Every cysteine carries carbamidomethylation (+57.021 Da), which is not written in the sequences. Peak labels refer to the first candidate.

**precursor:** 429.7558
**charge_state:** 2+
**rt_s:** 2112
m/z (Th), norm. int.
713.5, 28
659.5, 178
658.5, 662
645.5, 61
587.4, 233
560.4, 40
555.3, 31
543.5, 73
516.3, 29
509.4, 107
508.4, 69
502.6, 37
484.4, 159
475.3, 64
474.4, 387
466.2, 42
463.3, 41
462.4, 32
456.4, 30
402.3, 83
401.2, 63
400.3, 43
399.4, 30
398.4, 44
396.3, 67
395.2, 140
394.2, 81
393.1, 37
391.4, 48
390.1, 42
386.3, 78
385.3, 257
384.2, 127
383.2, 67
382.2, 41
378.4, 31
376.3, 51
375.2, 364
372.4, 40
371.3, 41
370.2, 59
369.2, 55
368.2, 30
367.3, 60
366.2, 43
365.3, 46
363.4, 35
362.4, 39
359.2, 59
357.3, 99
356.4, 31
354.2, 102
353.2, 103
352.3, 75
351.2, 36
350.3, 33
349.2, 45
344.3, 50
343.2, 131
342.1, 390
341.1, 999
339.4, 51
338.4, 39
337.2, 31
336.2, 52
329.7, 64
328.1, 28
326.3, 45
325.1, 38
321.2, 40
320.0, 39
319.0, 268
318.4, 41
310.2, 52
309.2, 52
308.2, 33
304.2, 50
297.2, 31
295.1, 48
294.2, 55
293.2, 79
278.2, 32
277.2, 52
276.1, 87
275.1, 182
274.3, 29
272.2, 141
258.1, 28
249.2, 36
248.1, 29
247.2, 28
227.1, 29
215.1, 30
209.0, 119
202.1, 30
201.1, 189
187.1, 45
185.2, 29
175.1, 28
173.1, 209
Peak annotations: {"y(1) +R": 175.1, "y(2) +E": 304.2, "y(3) +A": 375.2, "y(4) +V": 474.4, "y(5) +L": 587.4, "y(6) +A": 658.5, "b(2) +SL": 201.1, "b(3) +A": 272.2, "b(4) +L": 385.3, "b(5) +V": 484.4, "b(6) +A": 555.3, "b(4)-H2O": 367.3, "a(2)": 173.1, "a(4) or y(3)-H2O": 357.3, "y(3) 13C": 376.3, "y(4) 13C": 475.3, "y(6) 13C": 659.5}
Top candidate: SLALVAER (confidence 99%)
Monoisotopic mass: 857.4971 Da
Precursor error: -0.0 ppm
Intensity explained: 35%
Bonds covered: 6 of 7
Order not fixed by the main ion series: S1-L2

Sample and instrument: Taxon: Trypanosoma cruzi Dm28c. The sample: strain: Dm28c; genotype: wild type. The protease used was trypsin. MS/MS acquired on LTQ Orbitrap XL ETD. Fragments were measured at unit resolution, so match them within 0.5 m/z.